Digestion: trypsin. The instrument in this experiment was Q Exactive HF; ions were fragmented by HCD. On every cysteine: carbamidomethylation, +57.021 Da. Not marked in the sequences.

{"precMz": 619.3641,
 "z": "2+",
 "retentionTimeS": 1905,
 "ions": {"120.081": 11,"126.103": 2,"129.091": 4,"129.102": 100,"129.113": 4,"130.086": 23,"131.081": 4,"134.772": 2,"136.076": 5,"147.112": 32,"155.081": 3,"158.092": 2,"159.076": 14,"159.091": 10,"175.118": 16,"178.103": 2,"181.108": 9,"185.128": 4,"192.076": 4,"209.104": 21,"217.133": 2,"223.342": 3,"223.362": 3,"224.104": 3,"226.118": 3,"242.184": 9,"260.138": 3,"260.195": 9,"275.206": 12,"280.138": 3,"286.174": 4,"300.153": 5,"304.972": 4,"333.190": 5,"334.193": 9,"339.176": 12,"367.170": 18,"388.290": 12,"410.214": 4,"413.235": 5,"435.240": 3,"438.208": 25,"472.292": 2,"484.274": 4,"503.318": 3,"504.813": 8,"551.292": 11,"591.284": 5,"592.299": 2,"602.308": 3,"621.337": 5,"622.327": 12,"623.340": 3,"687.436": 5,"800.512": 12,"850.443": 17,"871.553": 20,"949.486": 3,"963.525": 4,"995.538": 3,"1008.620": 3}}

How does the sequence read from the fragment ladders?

Given a precursor m/z of 619.3641 and a charge of 2+, the neutral mass equals 1236.714 Da.

Take water plus a proton (19.018) as the start and read the y series from the C-terminus:
y1 147.112: +128.094 = K
y2 275.206: +128.094 = K
y3 388.290: +113.084 = L/I
y4 503.318: +115.028 = D
y6 687.436: +184.118 = a gap, perhaps A + L/I
y7 800.512: +113.076 = L/I
y8 871.553: +71.041 = A
y9 1008.620: +137.067 = H
Interval from the last y ion to the full peptide (MH+): 229.10 = a gap, perhaps Q + T

b-ion series, N-terminus onward, starting at 1.007 (a proton):
b2 159.076: +158.069 = a gap, perhaps A + S, or G + T
b4 367.170: +208.094 = a gap, perhaps A + H
b5 438.208: +71.038 = A
b6 551.292: +113.084 = L/I
b7 622.327: +71.035 = A
b9 850.443: +228.116 = a gap, perhaps D + L/I, or E + V
b10 963.525: +113.082 = L/I
Subtract the last b ion from the whole peptide (MH+, less water): 256.19 = a gap consistent with K + K

b 159.076 plus y 1008.620 differs from the neutral mass plus two protons by 71.03 = A
b 622.327 plus y 503.318 differs from the neutral mass plus two protons by 113.08 = L/I

Partial sequence: {158.069}AHALALDLKK. Read L as L or I.

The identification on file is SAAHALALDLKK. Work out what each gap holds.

SA accounts for the 158.069 gap (calc. 158.069).
Its calculated mass is 1236.719 Da, and the precursor gives 1236.714.

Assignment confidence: 0.99
Fragment ions:
147.112  y1
275.206  y2
388.290  y3
503.318  y4
687.436  y6
800.512  y7
871.553  y8
1008.620  y9
504.813  y9++
159.076  b2
367.170  b4
438.208  b5
551.292  b6
622.327  b7
850.443  b9
963.525  b10
129.102  y1-H2O
130.086  y1-NH3
131.081  a2
339.176  a4
410.214  a5
181.108  internal AH-CO
185.128  internal AL
209.104  internal AH
242.184  internal LK
280.138  internal AAH
300.153  internal ALD
413.235  internal LALD